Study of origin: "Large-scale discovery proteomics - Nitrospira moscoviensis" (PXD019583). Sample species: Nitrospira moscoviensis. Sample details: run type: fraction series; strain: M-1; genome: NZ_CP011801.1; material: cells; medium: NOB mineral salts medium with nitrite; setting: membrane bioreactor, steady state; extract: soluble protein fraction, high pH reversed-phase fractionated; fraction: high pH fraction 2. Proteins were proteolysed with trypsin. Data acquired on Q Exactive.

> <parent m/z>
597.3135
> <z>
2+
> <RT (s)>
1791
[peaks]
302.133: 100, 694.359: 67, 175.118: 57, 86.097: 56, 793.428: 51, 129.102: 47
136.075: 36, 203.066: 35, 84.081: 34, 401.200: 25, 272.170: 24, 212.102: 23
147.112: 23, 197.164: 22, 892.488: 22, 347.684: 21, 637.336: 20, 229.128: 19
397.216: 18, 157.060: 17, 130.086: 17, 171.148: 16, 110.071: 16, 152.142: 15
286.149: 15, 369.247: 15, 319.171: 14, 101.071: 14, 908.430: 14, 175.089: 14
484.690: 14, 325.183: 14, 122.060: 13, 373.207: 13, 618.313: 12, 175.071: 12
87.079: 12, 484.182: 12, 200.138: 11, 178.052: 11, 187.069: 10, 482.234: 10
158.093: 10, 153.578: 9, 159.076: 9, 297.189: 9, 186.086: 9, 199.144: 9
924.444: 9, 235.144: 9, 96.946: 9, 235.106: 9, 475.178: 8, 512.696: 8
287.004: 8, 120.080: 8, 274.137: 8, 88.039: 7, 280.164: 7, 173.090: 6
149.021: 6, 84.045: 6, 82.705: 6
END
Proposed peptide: SDVVVGPHLDR (confident)
PTMs: none
Formula: C51H84N16O17
Calculated monoisotopic mass: 1192.6200 Da
Mass error: -6.4 ppm
Matched intensity: 49%
Backbone bonds with an ion: 6 of 10
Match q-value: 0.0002
Observed mass: 1192.612 Da
Explained peaks:
L/I immonium 86.097
D immonium 88.039
H immonium 110.071
y1-NH3 158.093
internal VV-CO 171.148
a2 175.071
y1 175.118
internal VV 199.144
b2 203.066
a3 274.137
b3 302.133
y5^2+ 319.171
y6^2+ 347.684
a4 373.207
y7^2+ 397.216
b4 401.200
y5 637.336
y6 694.359
y7 793.428
y8 892.488